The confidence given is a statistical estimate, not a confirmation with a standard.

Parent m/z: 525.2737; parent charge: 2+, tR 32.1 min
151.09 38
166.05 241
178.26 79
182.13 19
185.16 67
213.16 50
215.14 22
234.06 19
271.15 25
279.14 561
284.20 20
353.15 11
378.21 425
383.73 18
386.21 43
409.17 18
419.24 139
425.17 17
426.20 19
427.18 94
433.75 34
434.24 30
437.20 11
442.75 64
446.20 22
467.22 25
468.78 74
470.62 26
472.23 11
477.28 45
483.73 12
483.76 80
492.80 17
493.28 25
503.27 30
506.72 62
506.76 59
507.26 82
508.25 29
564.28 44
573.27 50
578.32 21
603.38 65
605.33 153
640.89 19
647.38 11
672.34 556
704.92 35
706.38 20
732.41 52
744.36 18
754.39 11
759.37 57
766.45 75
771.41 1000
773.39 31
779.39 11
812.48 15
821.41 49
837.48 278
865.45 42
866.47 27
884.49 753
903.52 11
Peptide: NRSNTVVIM(+15.99)
Probability: 99%
Modifications: oxidation on M9
Formula: C42H76N14O15S
Calculated monoisotopic mass: 1048.5335 Da
Precursor mass error: -0.6 ppm
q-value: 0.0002
Source protein: WD40 repeat-containing protein SMU1 (SMU1, Q2TAY7)
Species: Homo sapiens
Stretches of unproven order: N1-R2, S3-N4
Peak annotations:
166.05	y1
185.16	VI-CO internal
213.16	VI internal
215.14	y2-CH4SO
271.15	b2
279.14	y2
378.21	y3
386.21	b7²⁺
433.75	b8-H2O²⁺
434.24	b8-NH3²⁺
442.75	b8²⁺
472.23	b4
477.28	y4
493.28	parent-CH4SO²⁺
573.27	b5
578.32	y5
672.34	b6
754.39	b7-NH3
771.41	b7
779.39	y7
884.49	b8

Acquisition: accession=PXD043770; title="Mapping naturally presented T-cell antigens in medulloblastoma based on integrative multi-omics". Sample: Homo sapiens. Tissue lysed in CHAPS buffer; HLA-I (W6/32) and HLA-II (Tü39/L243) immunoaffinity purification, TFA elution, ultrafiltration; some ZipTip C18 desalted, others direct injection; label-free DDA on Orbitrap Fusion Lumos. Protease digestion: not performed. Acquisition: CID on Orbitrap Fusion Lumos.